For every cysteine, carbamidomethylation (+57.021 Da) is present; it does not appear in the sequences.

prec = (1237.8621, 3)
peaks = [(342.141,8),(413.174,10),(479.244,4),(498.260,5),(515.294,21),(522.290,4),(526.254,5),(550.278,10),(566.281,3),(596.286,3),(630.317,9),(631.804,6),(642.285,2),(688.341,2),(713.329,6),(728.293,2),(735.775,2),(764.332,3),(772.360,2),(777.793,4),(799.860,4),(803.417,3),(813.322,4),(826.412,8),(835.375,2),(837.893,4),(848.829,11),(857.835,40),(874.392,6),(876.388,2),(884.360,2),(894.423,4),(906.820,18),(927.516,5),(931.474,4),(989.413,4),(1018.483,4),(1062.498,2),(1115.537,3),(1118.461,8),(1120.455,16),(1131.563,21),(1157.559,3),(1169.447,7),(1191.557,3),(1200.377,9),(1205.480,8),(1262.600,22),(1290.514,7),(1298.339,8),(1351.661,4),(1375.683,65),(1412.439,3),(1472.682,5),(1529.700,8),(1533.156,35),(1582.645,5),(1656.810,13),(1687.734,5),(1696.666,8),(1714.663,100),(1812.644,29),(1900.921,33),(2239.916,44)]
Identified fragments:
479.244: b4
498.260: y4-NH3
515.294: y4
526.254: PEDAI internal
550.278: b5
630.317: y5
803.417: b8
857.835: y15-H3PO4(2+)
874.392: y7
906.820: y15(2+)
931.474: b9
989.413: y8
1118.461: y9
1120.455: y20-H3PO4(2+)
1169.447: y20(2+)
1290.514: y11
1533.156: y27(2+)
1696.666: b31-NH3(2+)
1714.663: y15-H3PO4
1812.644: y15
2239.916: y20-H3PO4
Peptide candidates: {"MLPHAPGVQMQAIPEDAIPEES(+79.97)GDEDEDDPDKR": "90%"}
Modified residues: phosphorylation on S22
Formula: C151H236N41O62PS2
Monoisotopic mass: 3710.5754 Da
Error: -2.9 ppm
Bonds covered: 13 of 32
Species: Homo sapiens

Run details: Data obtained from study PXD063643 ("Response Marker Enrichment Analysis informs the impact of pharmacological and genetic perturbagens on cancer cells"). The sample is from Homo sapiens. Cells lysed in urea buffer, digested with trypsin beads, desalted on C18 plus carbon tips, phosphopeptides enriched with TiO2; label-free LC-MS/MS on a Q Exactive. Experimental condition: strain: P31/FUJ; material: acute myeloid leukaemia cell line cells; health: acute myeloid leukaemia; treatment: cytarabine; dose: 2 µM; time: 2 h; extract: phosphopeptide enrichment (TiO2). The protease here was trypsin. Which instrument? Q Exactive.